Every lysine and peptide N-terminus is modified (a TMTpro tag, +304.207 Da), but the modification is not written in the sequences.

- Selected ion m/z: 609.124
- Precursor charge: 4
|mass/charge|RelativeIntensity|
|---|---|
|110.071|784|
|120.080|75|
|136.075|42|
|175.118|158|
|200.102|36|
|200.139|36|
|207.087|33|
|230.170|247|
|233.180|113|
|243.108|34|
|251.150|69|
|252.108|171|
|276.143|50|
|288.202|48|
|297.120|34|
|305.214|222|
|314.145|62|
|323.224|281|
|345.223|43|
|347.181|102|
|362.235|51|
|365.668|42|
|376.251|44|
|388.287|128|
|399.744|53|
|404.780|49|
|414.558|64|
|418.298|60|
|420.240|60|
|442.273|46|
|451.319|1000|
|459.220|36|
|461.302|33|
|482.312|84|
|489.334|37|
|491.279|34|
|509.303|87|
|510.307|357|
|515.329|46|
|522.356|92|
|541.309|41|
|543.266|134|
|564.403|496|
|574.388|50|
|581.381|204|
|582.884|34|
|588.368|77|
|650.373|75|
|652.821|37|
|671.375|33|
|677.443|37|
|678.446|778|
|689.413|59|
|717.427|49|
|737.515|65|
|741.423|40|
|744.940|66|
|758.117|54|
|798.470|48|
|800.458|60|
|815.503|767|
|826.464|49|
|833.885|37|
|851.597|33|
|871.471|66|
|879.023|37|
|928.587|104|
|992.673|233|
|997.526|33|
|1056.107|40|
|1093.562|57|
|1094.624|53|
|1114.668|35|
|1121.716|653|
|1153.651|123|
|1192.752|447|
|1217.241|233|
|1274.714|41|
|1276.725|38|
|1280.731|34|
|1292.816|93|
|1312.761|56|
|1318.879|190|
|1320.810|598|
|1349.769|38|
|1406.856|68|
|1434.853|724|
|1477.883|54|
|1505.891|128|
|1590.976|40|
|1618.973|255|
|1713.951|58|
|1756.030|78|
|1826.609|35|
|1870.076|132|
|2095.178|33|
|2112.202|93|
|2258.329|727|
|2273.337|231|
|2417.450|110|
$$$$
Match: KAALEAQNALHNIK (very high)
Monoisotopic mass: 2432.4685 Da; Explained intensity: 60%; Backbone bonds with an ion: 12 of 13; Protein match: CUGBP Elav-like family member 2 (Celf2, Q9Z0H4); Position in protein: 94-107; Measured neutral mass: 2432.467 Da
Matched peaks:
| m/z | ion |
|---|---|
| 451.319 | y1 |
| 110.071 | imm(H) |
| 678.446 | y3 |
| 815.503 | y4 |
| 1434.853 | b8 |
| 1121.716 | b5 |
| 1320.810 | b7 |
| 564.403 | y2 |
| 1192.752 | b6 |
| 1618.973 | b10 |
| 1217.241 | precursor^2 |
| 992.673 | b4 |
| 305.214 | whole tag |
| 252.108 | int HN |
| 1870.076 | b12 |
| 1505.891 | b9 |
| 928.587 | y5 |
| 1292.816 | a7 |
| 1756.030 | b11 |
| 588.368 | b6-NH3^2 |
| 251.150 | int LH |
| 1406.856 | a8 |
| 744.940 | b9-NH3^2 |
| 737.515 | b1 |
| 314.145 | int AQN |
| 1312.761 | y9 |
| 399.744 | y4-NH3^2 |
| 404.780 | b2^2 |
| 798.470 | y4-NH3 |
| 1590.976 | a10 |
| 200.102 | int AQ |
| 243.108 | int QN |
| 851.597 | a3 |

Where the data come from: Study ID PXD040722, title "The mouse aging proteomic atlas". The material is from Mus musculus. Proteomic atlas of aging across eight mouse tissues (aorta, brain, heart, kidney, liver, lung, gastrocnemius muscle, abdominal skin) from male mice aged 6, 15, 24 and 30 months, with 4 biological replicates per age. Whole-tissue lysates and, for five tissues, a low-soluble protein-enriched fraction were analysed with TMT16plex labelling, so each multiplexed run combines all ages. Sample details: strain: C57BL/6J; genotype: wild type; mixed in run: ages 6, 15, 24 and 30 months. Proteins were proteolysed with trypsin. Spectrometer: Orbitrap Fusion Lumos.